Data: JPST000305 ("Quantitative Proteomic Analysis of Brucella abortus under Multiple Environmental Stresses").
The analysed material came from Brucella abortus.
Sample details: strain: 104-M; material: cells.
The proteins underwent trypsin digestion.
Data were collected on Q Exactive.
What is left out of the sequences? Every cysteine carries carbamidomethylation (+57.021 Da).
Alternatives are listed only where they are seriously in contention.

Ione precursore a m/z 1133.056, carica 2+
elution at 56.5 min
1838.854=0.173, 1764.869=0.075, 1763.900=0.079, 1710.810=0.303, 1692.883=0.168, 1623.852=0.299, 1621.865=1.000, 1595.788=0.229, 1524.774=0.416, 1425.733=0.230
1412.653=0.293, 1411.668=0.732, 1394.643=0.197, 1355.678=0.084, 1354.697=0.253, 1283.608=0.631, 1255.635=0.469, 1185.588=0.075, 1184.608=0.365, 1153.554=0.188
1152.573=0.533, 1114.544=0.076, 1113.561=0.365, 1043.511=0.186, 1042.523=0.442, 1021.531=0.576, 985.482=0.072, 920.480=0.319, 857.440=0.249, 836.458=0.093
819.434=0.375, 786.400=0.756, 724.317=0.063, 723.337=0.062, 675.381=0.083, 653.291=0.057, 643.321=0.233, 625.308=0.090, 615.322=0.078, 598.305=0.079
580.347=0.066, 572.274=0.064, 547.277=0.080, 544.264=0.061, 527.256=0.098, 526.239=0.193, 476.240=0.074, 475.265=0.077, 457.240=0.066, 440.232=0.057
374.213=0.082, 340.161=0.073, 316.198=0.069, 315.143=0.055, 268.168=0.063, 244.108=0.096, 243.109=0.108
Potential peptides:
* LANQQDALQMMTTGSSLTAQR 0.99
Chemical formula: C91H157N29O34S2; Monoisotopic mass: 2264.0889 Da; Share of listed intensity explained: 39%; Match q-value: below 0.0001; Measured neutral mass: 2264.097 Da
Ion assignments:
* 374.213 = y3
* 475.265 = y4
* 653.291 = b6-NH3
* 675.381 = y6
* 723.337 = b7-H2O
* 724.317 = b7-NH3
* 819.434 = y8
* 920.480 = y9
* 1021.531 = y10
* 1152.573 = y11
* 1283.608 = y12
* 1394.643 = y13-NH3
* 1411.668 = y13
* 1524.774 = y14
* 1595.788 = y15
* 1710.810 = y16
* 1838.854 = y17
Probably mixed in: WGVSAAAPVAVAAAGGAAPAAAAEEK, charge 2, m/z 1132.59; its peaks: b2 244.108, y5 547.277, b7 643.321, y8 786.400, y9 857.440, y12 1042.523, y13 1113.561, y15 1255.635, y16 1354.697, y17 1425.733, y19 1621.865, y20 1692.883